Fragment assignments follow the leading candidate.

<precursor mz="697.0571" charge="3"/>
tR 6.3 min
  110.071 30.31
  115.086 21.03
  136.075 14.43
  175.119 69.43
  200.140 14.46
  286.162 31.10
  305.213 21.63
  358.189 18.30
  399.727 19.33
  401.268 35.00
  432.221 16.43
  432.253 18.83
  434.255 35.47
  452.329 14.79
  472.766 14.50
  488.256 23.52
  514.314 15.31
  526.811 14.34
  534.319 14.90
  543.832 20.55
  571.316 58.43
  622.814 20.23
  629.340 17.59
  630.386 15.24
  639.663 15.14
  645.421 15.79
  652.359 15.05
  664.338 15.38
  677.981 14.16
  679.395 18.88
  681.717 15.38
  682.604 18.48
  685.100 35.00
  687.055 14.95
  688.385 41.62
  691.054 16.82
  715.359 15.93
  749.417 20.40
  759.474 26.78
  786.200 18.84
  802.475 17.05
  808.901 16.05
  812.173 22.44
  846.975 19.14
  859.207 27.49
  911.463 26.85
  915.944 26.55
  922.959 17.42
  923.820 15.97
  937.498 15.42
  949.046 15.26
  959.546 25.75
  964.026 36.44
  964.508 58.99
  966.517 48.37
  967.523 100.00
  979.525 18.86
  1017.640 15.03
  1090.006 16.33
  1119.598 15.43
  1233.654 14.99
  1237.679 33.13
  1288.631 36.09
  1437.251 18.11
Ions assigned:
y1 175.119
y7 749.417
y9(2+) 488.256
y12 1288.631
b4 645.421
b5(2+) 401.268
b7(2+) 514.314
prec-18(3+) 691.054
whole tag 305.213
Assignment: (tmtpro)-LGGLRPESPESLTSVSR
Chance of being right: 0.90
PTMs: a TMTpro tag on the N-terminus
Elemental formula: C83[13C]7H154N24[15N]2O30
Precursor mass error: -0.2 ppm
Matched intensity: 16%
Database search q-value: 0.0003
Order not shown by the fragments: L1-L4, P6-E7, P9-E10, S11-S16

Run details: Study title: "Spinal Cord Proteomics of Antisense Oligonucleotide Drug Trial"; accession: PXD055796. Species: Homo sapiens. Conditions of this sample: run type: fraction series; material: spinal cord tissue; extract: high-pH reversed-phase peptide fraction; fraction: 87. The proteins had been digested by trypsin. Spectra from Orbitrap Astral, fragmentation method HCD.